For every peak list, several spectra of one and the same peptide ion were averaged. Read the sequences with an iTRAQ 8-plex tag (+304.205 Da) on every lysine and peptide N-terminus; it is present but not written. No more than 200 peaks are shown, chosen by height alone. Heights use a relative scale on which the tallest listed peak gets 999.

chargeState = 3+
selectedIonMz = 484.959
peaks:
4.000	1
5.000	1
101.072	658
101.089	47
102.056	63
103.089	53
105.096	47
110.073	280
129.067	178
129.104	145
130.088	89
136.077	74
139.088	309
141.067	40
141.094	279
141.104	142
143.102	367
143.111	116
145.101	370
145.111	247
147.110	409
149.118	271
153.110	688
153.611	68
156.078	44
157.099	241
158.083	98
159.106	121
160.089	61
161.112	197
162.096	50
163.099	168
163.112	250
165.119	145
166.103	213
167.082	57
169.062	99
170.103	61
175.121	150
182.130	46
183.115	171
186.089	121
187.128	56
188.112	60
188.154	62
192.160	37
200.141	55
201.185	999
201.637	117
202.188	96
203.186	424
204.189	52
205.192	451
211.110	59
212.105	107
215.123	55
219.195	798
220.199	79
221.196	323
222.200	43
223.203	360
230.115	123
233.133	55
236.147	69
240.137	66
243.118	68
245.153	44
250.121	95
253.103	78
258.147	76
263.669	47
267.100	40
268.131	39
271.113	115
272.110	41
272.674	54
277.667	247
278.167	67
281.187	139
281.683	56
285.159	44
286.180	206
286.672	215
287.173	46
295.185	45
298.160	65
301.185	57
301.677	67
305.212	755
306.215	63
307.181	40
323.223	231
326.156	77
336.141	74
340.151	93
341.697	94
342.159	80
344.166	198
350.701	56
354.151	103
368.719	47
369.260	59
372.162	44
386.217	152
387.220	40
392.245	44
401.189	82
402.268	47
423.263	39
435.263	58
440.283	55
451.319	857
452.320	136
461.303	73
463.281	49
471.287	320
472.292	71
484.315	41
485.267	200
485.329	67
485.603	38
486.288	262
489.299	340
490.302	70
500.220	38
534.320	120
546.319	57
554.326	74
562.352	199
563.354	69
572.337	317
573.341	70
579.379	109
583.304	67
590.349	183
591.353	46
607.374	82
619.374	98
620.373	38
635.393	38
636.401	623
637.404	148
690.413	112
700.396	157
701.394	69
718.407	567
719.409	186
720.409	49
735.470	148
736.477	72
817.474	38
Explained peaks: 451.319 y1, 579.379 y2, 636.401 y3, 735.470 y4, 402.268 b1, 489.299 b2, 590.349 b3, 718.407 b4, 817.474 b5, 281.683 y2-NH3^2+, 619.374 y3-NH3, 471.287 b2-H2O, 572.337 b3-H2O, 700.396 b4-H2O, 461.303 a2, 562.352 a3, 690.413 a4, 285.159 int QVG, 101.072 Imm-Q, 305.212 whole tag, 306.215 whole tag isotope, 452.320 y1 isotope, 472.292 b2-H2O isotope, 490.302 b2 isotope, 563.354 a3 isotope, 573.341 b3-H2O isotope, 591.353 b3 isotope, 620.373 y3-NH3 isotope, 637.404 y3 isotope, 701.394 b4-H2O isotope, 719.409 b4 isotope, 720.409 b4 2nd isotope, 736.477 y4 isotope
Sequences that fit:
* PSTQVGQK	99%
Molecular formula: C49[13C]14H109N17[15N]2O19
Bonds covered: 7 of 7
Protein: Uncharacterized lipoprotein YdcL (ydcL, P64451)
Taxon: Escherichia coli

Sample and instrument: Sample organism: Escherichia coli. Ions fragmented via HCD.